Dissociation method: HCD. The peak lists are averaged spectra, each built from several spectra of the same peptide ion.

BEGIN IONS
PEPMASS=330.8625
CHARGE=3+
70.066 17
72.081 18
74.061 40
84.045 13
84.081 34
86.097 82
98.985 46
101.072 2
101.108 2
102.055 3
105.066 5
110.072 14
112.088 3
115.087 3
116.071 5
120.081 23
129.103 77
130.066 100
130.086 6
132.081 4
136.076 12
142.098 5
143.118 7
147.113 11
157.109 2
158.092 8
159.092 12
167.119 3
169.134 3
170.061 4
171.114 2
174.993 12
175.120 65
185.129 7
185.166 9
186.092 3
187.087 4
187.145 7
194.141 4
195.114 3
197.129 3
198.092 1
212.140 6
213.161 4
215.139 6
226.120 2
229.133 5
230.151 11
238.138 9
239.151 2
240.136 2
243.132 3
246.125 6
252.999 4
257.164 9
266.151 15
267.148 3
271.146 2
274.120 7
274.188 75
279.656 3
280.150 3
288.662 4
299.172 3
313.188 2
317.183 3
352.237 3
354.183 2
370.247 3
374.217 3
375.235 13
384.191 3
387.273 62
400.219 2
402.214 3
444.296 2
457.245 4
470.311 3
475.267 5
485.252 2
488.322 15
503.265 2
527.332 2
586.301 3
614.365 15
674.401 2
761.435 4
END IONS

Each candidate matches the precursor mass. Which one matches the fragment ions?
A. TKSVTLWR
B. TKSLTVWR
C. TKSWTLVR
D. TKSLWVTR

TKSWTLVR, labeled C. The counts of b and y ions that match are 6 for A, 7 for B, 10 for C and 7 for D.

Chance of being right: 98%
Peaks accounted for:
- 175.120: y1 +R
- 274.188: y2 +V
- 387.273: y3 +L
- 194.141: y3++
- 488.322: y4 +T
- 674.401: y5 +W
- 761.435: y6 +S
- 230.151: b2 +TK
- 317.183: b3 +S
- 503.265: b4 +W
- 157.109: y1-H2O
- 158.092: y1-NH3
- 257.164: y2-NH3
- 370.247: y3-NH3
- 470.311: y4-H2O
- 212.140: b2-H2O
- 299.172: b3-H2O
- 485.252: b4-H2O
- 243.132: b4-H2O++
- 586.301: b5-H2O
- 400.219: b7-NH3++
- 74.061: a1
- 475.267: a4
- 185.166: internal LV-CO
- 187.145: internal TL-CO
- 197.129: internal TL-H2O
- 213.161: internal LV
- 215.139: internal TL
- 246.125: internal SW-CO
- 274.120: internal SW
- 402.214: internal KSW
- 72.081: Imm-V
- 84.081: Imm-K-NH3
- 86.097: Imm-L/I
- 101.108: Imm-K
- 112.088: Imm-R-NH3